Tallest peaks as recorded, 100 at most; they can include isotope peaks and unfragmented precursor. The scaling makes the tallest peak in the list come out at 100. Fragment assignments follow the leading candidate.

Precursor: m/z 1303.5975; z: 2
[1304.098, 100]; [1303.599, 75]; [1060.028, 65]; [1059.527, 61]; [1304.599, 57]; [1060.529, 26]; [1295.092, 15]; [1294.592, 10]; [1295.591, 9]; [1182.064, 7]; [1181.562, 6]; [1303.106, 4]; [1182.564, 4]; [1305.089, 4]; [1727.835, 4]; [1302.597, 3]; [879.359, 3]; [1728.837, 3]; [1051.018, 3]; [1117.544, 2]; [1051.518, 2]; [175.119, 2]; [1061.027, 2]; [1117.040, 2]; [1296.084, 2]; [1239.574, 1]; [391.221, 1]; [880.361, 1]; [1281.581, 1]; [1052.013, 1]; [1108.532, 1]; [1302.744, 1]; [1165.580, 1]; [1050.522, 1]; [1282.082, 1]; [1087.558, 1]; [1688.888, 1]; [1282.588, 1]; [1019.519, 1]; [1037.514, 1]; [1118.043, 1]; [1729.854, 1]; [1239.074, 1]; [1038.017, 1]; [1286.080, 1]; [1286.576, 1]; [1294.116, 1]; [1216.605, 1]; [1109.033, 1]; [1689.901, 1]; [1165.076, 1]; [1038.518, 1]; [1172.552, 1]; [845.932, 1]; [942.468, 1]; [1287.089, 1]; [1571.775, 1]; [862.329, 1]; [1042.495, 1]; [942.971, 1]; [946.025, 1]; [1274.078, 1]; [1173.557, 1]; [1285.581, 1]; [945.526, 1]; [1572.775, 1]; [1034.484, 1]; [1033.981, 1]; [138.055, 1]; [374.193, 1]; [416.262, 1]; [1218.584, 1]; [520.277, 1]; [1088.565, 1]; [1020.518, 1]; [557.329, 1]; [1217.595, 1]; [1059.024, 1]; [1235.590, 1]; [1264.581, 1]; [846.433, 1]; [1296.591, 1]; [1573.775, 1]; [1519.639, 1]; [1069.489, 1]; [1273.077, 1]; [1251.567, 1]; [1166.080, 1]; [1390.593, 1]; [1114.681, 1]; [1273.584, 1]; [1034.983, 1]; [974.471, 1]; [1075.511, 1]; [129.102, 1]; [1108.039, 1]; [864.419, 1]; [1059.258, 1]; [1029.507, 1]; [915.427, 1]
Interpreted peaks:
y1 +R: 175.119
y8: 974.471
y9 +L: 1087.558
y10 +E: 1216.605
y15: 1727.835
y15(2+): 864.419
y16(2+) +R: 942.468
y18(2+) +PH: 1059.527
y19(2+) +D: 1117.040
y20(2+) +E: 1181.562
y21(2+) +D: 1239.074
b7: 879.359
b12: 1390.593
b13 +E: 1519.639
b19(2+): 1069.489
y18-H2O(2+): 1050.522
y18-NH3(2+): 1051.018
y19-H2O(2+): 1108.039
y19-NH3(2+): 1108.532
y20-H2O(2+): 1172.552
b7-NH3: 862.329
precursor-H2O(2+): 1294.592
precursor(2+): 1303.599
int. PHR: 391.221
b7+i: 880.361
y16(2+)+i: 942.971
y18-NH3(2+)+i: 1051.518
y18-NH3(2+)+2i: 1052.013
y18(2+)+i: 1060.028
y18(2+)+2i: 1060.529
y18(2+)+3i: 1061.027
y9+i: 1088.565
y19-NH3(2+)+i: 1109.033
y19(2+)+i: 1117.544
y19(2+)+2i: 1118.043
y20(2+)+i: 1182.064
y20(2+)+2i: 1182.564
y21(2+)+i: 1239.574
precursor-H2O(2+)+i: 1295.092
precursor-H2O(2+)+2i: 1295.591
precursor-H2O(2+)+3i: 1296.084
precursor(2+)+i: 1304.098
precursor(2+)+2i: 1304.599
y15+i: 1728.837
y15+2i: 1729.854
Call: EDEDPHRPPTSEELLTAYGYMR (good, 90%)
Theoretical neutral mass: 2605.1755 Da | Intensity explained: 92% | Backbone bonds with an ion: 11 of 21 | Taxon: Homo sapiens | Order not fixed by the main ion series: P5-H6, P8-E12, L15-G19, Y20-M21

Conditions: Sample origin: Homo sapiens. The digest was prepared with trypsin. Fragmentation was done with HCD.